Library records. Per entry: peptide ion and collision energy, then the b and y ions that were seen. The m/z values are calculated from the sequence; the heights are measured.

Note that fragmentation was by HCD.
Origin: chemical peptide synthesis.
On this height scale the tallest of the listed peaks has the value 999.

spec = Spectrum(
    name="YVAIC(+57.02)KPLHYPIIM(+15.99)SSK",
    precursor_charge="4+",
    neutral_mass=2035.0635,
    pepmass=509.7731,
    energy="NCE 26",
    peak_list=[(147.113, 40, "y1"), (263.139, 210, "b2"), (291.152, 10, "y5++"), (321.177, 20, "y3"), (334.176, 60, "b3"), (361.532, 10, "b9+++"), (396.220, 310, "y7++"), (415.886, 20, "b10+++"), (447.260, 20, "b4"), (448.237, 30, "b11+++"), (468.212, 80, "y4"), (477.752, 80, "y8++"), (530.611, 50, "y13+++"), (541.794, 130, "b9++"), (546.281, 30, "y9++"), (568.305, 80, "y14+++"), (581.296, 140, "y5"), (591.984, 999, "y15+++"), (607.291, 10, "b5"), (623.326, 40, "b10++"), (625.007, 280, "y16+++"), (651.350, 140, "y11++"), (671.852, 10, "b11++"), (694.380, 40, "y6"), (715.397, 50, "y12++"), (728.394, 30, "b12++"), (735.386, 20, "b6"), (791.433, 380, "y7"), (795.413, 160, "y13++"), (851.955, 30, "y14++"), (887.473, 10, "y15++"), (954.496, 40, "y8")]
)

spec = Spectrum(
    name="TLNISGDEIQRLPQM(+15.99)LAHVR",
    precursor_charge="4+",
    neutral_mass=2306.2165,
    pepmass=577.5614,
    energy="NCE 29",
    peak_list=[(175.119, 30, "y1"), (215.139, 320, "b2"), (329.182, 180, "b3"), (371.705, 10, "y6++"), (411.246, 40, "y3"), (442.266, 30, "b4"), (482.283, 70, "y4"), (484.261, 110, "y8++"), (493.286, 10, "y12+++"), (536.300, 10, "y13+++"), (540.803, 10, "y9++"), (574.642, 30, "y14+++"), (593.649, 90, "y15+++"), (595.367, 60, "y5"), (618.853, 100, "y10++"), (622.660, 270, "y16+++"), (660.355, 100, "y17+++"), (682.883, 280, "y11++"), (698.369, 40, "y18+++"), (739.425, 160, "y12++"), (742.403, 30, "y6"), (803.946, 150, "y13++"), (861.459, 70, "y14++"), (870.461, 30, "y7"), (889.970, 260, "y15++"), (933.486, 999, "y16++"), (967.514, 70, "y8")]
)

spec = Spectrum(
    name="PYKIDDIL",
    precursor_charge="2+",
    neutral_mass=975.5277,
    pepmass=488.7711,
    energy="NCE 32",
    peak_list=[(132.102, 839, "y1"), (245.186, 110, "y2"), (261.123, 220, "b2"), (309.168, 60, "b5++"), (366.682, 919, "b6++"), (389.218, 270, "b3"), (423.224, 170, "b7++"), (502.302, 230, "b4"), (617.329, 270, "b5"), (716.419, 180, "y6"), (732.356, 999, "b6"), (845.440, 400, "b7"), (879.482, 180, "y7")]
)

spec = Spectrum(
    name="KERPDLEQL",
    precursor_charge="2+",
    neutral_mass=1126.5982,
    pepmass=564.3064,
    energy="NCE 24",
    peak_list=[(132.102, 40, "y1"), (258.145, 10, "b2"), (260.160, 150, "y2"), (370.208, 20, "b6++"), (389.203, 20, "y3"), (414.246, 90, "b3"), (434.730, 110, "b7++"), (498.759, 999, "b8++"), (502.287, 50, "y4"), (626.326, 140, "b5"), (714.367, 70, "y6"), (739.410, 90, "b6"), (868.452, 400, "b7"), (870.468, 60, "y7"), (996.511, 70, "b8"), (999.511, 90, "y8")]
)